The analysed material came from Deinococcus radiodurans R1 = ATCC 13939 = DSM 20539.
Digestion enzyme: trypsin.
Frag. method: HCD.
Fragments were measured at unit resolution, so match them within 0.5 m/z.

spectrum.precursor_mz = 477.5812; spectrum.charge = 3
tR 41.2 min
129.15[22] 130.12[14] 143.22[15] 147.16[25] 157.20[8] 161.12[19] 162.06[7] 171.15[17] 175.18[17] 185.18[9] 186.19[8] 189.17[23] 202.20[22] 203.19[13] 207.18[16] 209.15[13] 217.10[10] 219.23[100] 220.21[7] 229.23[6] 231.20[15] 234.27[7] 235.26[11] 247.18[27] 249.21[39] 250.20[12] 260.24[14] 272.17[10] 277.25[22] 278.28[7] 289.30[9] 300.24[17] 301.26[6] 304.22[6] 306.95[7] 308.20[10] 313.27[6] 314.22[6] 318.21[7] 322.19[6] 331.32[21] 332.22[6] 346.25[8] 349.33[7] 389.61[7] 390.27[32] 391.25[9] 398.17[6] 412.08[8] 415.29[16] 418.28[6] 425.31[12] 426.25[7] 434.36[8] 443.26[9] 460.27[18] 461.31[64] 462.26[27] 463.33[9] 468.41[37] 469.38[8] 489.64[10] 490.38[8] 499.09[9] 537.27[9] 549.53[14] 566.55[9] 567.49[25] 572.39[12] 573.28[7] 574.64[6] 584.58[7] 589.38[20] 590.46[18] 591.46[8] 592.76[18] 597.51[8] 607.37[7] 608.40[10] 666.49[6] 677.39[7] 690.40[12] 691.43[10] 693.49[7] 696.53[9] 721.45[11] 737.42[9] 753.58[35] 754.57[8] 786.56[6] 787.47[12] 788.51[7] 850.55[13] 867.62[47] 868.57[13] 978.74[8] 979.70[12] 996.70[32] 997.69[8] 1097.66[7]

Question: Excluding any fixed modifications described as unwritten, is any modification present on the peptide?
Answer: None to report.

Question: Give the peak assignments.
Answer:
- 147.16: y1
- 260.24: y2
- 331.32: y3
- 468.41: y4
- 567.49: y5
- 696.53: y6
- 753.58: y7
- 867.62: y8
- 434.36: y8 2+
- 996.70: y9
- 499.09: y9 2+
- 1097.66: y10
- 666.49: y12 2+
- 247.18: b2
- 850.55: y8-NH3
- 229.23: b2-H2O
- 219.23: a2
- 549.53: y10 2+ or y5-H2O
- 469.38: y4 iso1
- 754.57: y7 iso1
- 868.57: y8 iso1
- 997.69: y9 iso1

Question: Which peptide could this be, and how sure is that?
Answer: VFSTENGEVHALK (99%)

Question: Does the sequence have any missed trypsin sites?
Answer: There are none.